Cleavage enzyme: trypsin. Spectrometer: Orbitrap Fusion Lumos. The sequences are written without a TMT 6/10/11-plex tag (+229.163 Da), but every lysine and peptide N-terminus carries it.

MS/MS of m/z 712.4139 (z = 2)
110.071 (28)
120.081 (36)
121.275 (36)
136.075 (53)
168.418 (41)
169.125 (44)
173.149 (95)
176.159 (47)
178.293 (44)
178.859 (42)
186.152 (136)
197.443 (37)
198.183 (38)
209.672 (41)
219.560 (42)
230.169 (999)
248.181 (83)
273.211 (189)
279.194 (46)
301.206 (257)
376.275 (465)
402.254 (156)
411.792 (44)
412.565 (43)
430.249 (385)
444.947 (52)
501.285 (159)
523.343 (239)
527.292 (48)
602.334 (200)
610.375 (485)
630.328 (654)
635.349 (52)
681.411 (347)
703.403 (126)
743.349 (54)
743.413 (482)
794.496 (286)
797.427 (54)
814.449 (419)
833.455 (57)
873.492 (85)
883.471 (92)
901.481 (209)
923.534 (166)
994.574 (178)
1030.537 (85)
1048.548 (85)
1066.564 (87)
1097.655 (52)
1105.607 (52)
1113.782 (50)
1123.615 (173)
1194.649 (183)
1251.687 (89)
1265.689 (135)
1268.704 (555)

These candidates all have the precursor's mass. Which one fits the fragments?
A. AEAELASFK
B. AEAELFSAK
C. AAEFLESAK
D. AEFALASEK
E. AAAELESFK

AEAELASFK, option A. Looking at matched b and y ions, we get 16 for A, 12 for B, 6 for C, 6 for D and 8 for E.

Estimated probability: 99%
Labelled peaks: 120.081 imm. F, 230.169 cleaved tag, 273.211 a1, 301.206 b1, 376.275 y1, 402.254 a2, 430.249 b2, 501.285 b3, 523.343 y2, 602.334 a4, 610.375 y3, 630.328 b4, 681.411 y4, 703.403 prec-H2O^2, 743.413 b5, 794.496 y5, 814.449 b6, 883.471 b7-H2O, 901.481 b7, 923.534 y6, 994.574 y7, 1030.537 b8-H2O, 1048.548 b8, 1105.607 y8-H2O, 1123.615 y8